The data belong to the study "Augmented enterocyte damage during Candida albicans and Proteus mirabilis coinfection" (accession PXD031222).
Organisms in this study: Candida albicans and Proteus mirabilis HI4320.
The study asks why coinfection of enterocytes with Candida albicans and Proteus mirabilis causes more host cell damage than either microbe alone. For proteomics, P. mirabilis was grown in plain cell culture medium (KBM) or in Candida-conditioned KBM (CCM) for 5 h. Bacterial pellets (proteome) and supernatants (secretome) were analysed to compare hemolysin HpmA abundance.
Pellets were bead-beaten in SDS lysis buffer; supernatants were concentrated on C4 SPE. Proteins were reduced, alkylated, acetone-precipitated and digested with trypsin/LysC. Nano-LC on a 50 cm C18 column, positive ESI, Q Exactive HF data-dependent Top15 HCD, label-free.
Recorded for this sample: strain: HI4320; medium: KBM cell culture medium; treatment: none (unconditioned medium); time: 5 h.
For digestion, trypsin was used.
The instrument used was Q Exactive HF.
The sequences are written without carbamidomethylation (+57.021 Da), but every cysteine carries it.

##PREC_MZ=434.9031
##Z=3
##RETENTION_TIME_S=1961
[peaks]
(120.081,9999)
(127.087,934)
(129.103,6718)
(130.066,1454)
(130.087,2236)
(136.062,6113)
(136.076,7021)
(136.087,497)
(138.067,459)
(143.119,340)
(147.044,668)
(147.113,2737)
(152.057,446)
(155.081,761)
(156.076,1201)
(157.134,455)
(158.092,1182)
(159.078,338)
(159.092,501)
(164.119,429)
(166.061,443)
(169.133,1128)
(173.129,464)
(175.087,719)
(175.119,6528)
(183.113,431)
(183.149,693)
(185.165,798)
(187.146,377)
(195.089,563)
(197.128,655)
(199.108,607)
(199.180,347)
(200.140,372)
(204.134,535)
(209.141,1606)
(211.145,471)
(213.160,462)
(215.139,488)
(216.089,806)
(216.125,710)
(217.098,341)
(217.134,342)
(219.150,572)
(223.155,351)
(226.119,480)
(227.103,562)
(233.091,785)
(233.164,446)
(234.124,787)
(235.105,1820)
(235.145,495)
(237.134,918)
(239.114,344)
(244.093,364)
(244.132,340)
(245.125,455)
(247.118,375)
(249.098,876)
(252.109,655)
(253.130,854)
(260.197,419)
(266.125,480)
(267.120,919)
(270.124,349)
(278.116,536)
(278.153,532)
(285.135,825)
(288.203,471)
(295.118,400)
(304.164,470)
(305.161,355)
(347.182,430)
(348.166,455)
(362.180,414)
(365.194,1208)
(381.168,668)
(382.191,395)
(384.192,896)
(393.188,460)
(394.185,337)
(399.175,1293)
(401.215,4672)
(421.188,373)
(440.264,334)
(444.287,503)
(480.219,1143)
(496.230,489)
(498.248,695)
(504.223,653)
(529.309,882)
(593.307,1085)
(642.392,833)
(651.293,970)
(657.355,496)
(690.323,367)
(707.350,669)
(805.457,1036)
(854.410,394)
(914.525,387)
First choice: NFHVYIKPER [high, 99%]
Calculated monoisotopic mass: 1301.6881 Da
Error: -0.4 ppm
Share of listed intensity explained: 35%
Stretches of unproven order: N1-H3
Labelled peaks: 120.081 -> imm F | 136.076 -> imm Y | 158.092 -> y(1)-17 | 175.119 -> y(1) | 234.124 -> a(2) | 304.164 -> y(2) | 381.168 -> b(3)-18 | 384.192 -> y(3)-17 | 399.175 -> b(3) | 401.215 -> y(3) | 498.248 -> b(4) | 529.309 -> y(4) | 642.392 -> y(5) | 805.457 -> y(6)